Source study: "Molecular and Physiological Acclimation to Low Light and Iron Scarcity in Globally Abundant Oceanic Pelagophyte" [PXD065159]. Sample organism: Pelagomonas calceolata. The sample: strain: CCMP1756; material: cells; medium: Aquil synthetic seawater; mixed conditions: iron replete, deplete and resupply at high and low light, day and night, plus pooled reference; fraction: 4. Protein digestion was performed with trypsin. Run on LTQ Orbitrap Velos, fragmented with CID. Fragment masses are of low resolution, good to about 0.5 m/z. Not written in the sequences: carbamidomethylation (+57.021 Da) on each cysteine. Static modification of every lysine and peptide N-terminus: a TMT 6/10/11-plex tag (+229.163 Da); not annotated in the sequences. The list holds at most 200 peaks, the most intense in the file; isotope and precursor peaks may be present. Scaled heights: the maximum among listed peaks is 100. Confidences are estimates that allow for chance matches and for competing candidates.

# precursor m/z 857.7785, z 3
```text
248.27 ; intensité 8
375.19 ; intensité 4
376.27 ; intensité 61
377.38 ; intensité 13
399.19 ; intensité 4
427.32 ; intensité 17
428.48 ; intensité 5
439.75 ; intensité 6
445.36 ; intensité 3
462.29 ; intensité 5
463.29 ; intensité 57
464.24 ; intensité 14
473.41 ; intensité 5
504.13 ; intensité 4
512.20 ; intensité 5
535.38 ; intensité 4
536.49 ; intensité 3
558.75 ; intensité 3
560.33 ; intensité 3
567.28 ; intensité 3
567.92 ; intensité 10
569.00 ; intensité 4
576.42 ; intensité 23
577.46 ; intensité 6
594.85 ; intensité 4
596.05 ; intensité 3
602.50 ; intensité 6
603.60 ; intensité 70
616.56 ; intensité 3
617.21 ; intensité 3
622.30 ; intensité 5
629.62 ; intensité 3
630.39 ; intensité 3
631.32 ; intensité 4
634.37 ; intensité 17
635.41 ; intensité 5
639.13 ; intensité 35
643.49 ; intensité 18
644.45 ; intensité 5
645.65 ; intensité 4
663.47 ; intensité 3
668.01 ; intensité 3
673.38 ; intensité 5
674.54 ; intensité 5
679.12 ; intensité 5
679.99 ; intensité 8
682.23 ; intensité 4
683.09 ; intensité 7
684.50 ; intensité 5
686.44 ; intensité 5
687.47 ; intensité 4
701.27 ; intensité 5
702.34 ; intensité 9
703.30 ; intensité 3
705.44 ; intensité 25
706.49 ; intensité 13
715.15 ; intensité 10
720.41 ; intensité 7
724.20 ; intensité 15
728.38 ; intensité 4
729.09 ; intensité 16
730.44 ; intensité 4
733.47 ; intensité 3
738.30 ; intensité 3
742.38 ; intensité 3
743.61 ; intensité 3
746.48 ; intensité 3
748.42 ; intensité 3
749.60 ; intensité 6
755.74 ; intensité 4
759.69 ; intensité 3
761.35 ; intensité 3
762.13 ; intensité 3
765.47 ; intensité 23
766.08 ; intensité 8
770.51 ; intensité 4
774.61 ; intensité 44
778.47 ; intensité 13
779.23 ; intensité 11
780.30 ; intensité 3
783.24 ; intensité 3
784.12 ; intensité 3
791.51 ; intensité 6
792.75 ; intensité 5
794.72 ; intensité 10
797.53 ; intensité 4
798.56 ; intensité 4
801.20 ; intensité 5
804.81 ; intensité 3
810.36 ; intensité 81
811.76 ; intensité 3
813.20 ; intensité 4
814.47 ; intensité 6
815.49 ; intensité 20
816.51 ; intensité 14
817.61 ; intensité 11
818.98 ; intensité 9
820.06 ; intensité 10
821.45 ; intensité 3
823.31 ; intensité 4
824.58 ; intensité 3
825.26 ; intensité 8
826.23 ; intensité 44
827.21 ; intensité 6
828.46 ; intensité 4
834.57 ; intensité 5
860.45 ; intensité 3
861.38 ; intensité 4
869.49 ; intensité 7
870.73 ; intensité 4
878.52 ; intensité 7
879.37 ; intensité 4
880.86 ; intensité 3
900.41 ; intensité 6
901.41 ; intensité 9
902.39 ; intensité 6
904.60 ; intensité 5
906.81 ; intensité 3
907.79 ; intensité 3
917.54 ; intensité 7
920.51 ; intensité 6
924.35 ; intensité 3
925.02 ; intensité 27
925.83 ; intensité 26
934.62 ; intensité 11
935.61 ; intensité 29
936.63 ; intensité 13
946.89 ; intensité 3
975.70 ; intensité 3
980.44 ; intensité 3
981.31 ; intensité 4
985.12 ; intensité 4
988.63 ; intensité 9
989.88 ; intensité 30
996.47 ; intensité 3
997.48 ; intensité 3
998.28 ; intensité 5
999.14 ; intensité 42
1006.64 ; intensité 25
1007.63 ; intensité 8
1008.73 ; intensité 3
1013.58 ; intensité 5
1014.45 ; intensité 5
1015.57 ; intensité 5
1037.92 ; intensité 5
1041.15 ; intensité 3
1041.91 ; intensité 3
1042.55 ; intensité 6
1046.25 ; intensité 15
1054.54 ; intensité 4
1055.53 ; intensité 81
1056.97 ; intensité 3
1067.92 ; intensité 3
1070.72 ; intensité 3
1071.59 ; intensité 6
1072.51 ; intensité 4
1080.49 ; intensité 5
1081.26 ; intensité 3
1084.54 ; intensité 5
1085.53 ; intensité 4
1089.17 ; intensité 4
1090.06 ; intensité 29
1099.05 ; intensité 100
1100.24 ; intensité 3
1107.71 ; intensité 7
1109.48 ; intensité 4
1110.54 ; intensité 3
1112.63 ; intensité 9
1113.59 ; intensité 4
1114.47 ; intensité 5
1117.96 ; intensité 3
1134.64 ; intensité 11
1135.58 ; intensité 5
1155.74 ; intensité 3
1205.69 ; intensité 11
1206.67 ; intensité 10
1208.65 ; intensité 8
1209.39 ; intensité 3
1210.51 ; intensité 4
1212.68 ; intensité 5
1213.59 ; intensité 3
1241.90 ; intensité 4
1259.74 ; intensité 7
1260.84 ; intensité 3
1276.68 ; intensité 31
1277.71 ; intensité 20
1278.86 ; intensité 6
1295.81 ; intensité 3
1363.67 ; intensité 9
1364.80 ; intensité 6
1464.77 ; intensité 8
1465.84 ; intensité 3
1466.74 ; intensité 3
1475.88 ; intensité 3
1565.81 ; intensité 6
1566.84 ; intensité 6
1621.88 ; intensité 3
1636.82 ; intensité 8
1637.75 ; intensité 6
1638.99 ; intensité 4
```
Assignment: FSAVDEQQAASTTATEELSK
Confidence: very strong, 99%
Runners-up: none found
Mods: only the fixed ones
Elemental formula: C104[13C]8H181N25[15N]2O41
Calculated monoisotopic mass: 2570.3117 Da
Precursor error: +0.8 ppm
Bond coverage: 15 of 19
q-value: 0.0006
Order not shown by the fragments: F1-A3, D5-E6
Fragment annotation:
y1 +K 376.27
y2 +S 463.29
y3 +L 576.42
y4 +E 705.44
y5 +E 834.57
y6 +T 935.61
y7 +A 1006.64
y8 +T 1107.71
y9 +T 1208.65
y10 +S 1295.81
b3 +FSA 535.38
b4 +V 634.37
b6 +DE 878.52
b8 +QQ 1134.64
b8++ 567.92
b9 +A 1205.69
b9++ 603.60
b10 +A 1276.68
b10++ 639.13
b11 +S 1363.67
b12 +T 1464.77
b14 +TA 1636.82
b14++ 818.98
y2-H2O 445.36
b16-H2O++ 925.02
b13-H2O++ or y13-H2O++ 774.61
y7-H2O or b7-H2O 988.63
b18-H2O++ or y18-NH3++ 1046.25
y1 13C 377.38
y3 13C 577.46
b4 13C 635.41
y4 13C 706.49
b6 13C 879.37
y6 13C 936.63
y7 13C 1007.63
b8 13C 1135.58
b9 13C 1206.67
b10 13C 1277.71
b11 13C 1364.80
b12 13C 1465.84
b14 13C 1637.75